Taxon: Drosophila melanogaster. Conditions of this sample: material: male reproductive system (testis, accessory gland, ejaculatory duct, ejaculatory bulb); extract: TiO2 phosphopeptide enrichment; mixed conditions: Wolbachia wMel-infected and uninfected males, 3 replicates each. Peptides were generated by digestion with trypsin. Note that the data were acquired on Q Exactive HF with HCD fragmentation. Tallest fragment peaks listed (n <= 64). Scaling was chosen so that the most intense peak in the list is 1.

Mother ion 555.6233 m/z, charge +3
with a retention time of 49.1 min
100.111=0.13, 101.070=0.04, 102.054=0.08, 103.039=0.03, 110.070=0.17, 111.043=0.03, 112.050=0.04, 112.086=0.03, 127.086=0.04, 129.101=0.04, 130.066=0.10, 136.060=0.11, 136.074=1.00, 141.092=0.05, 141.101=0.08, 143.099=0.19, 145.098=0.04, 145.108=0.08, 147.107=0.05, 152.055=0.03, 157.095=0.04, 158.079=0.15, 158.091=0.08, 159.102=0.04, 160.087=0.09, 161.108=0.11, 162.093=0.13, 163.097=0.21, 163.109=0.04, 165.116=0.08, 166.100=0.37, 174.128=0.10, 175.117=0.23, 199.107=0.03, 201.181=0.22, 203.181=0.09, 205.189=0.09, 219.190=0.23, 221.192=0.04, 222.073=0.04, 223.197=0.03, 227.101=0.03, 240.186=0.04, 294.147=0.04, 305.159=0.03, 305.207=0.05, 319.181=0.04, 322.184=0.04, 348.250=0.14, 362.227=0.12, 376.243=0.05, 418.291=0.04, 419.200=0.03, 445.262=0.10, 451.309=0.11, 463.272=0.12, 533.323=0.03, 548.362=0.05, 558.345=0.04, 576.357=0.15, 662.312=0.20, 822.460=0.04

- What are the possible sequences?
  {"(itraq8)-GTLYTYPENFR": "99%"}

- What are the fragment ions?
  y1	175.12
y2	322.18
y5	662.31
b1	362.23
b2	463.27
b3	576.36
y1-NH3	158.09
y2-NH3	305.16
y3-NH3	419.20
b2-H2O	445.26
b3-H2O	558.35
b5-H2O	822.46
a3	548.36
immonium E	102.05
immonium R-NH3	112.09
immonium Y	136.07
whole tag	305.21

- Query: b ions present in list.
  b1, b2 and b3.

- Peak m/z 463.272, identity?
  m/z 463.272, ion b2, the first 2 residues (GT), charge 1+.

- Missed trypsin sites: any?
  Count: 0.

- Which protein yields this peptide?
  Elongation factor 1-gamma (eEF1gamma, Q9NJH0), residues 4 to 14.